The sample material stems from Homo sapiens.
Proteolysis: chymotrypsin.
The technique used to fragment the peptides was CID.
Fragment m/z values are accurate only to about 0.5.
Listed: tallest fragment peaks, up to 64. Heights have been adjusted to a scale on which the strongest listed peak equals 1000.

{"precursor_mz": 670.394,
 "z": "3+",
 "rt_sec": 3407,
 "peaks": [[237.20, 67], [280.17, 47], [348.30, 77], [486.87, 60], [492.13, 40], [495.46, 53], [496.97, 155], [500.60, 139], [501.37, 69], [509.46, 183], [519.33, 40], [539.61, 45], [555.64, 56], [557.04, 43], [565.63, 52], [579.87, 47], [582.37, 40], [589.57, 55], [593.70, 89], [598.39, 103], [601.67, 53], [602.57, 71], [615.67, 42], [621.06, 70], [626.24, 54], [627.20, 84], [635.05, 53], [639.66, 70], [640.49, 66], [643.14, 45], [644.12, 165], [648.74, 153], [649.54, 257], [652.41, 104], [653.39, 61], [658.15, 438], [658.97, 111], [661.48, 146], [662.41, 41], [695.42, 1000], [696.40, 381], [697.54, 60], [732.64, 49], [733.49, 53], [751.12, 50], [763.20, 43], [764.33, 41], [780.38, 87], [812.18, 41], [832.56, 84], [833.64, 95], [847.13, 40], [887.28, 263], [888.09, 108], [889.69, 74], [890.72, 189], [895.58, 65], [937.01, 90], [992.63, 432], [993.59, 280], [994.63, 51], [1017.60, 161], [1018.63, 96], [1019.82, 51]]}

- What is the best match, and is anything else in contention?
  HVGKTPIVGQPSIPGGPVRL (prob. 99%)

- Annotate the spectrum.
  237.20 = b_2, 496.97 = y_10(2+), 509.46 = b_10(2+) or b_16(3+), 589.57 = y_12(2+), 598.39 = y_6, 658.15 = b_13(2+), 695.42 = y_7, 696.40 = y_7+i, 733.49 = b_7, 812.18 = b_17(2+), 832.56 = b_8, 887.28 = y_18(2+), 889.69 = b_9, 895.58 = y_9, 937.01 = y_19(2+), 992.63 = y_10, 993.59 = y_10+i, 1017.60 = b_10, 1018.63 = b_10+i

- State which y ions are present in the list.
  y6, y7, y9, y10, y12, y18 and y19.